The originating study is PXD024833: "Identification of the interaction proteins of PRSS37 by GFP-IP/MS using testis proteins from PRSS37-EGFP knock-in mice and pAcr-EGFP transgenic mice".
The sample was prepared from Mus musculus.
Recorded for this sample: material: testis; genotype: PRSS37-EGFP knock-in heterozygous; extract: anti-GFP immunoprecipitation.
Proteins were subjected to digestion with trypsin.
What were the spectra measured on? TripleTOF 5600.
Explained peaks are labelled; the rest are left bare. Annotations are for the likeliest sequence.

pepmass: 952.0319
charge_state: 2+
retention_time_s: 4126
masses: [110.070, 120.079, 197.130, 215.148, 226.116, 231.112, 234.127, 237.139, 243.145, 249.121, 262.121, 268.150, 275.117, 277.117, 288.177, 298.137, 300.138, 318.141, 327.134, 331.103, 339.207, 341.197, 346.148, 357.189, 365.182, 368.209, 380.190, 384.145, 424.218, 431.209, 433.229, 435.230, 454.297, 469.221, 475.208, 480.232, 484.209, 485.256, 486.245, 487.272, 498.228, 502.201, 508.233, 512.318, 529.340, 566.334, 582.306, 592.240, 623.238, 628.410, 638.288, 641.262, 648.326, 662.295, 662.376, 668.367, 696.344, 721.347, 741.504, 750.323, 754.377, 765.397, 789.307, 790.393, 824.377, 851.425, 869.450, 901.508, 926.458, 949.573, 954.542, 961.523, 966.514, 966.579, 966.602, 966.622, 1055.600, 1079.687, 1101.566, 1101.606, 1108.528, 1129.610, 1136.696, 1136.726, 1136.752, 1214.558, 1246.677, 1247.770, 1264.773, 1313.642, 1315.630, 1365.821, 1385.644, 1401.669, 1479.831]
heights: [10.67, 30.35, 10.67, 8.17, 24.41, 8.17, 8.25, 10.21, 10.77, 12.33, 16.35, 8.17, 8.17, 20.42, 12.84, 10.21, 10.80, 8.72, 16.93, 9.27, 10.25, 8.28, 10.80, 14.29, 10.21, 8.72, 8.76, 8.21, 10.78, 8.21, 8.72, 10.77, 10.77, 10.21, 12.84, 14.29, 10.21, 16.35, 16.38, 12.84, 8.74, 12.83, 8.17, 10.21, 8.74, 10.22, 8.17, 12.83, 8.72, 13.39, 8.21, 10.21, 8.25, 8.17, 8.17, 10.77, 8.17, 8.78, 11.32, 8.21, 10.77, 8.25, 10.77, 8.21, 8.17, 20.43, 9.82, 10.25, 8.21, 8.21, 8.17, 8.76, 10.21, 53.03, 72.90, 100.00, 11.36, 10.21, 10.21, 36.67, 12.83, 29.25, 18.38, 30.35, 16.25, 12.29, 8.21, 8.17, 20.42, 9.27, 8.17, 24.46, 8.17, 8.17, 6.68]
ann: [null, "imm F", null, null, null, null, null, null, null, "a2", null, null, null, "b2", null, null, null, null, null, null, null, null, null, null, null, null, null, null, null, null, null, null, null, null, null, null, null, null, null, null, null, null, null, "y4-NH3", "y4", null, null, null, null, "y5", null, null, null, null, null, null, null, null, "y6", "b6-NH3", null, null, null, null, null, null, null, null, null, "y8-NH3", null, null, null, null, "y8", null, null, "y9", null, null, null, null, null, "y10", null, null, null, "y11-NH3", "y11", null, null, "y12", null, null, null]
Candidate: EFFNTQGIPQIVQLLR - almost certain, 99%
Mods: none
Calculated mass: 1902.0363 Da
Order not shown by the fragments: E1-F2, F3-N4, P9-Q10, Q13-R16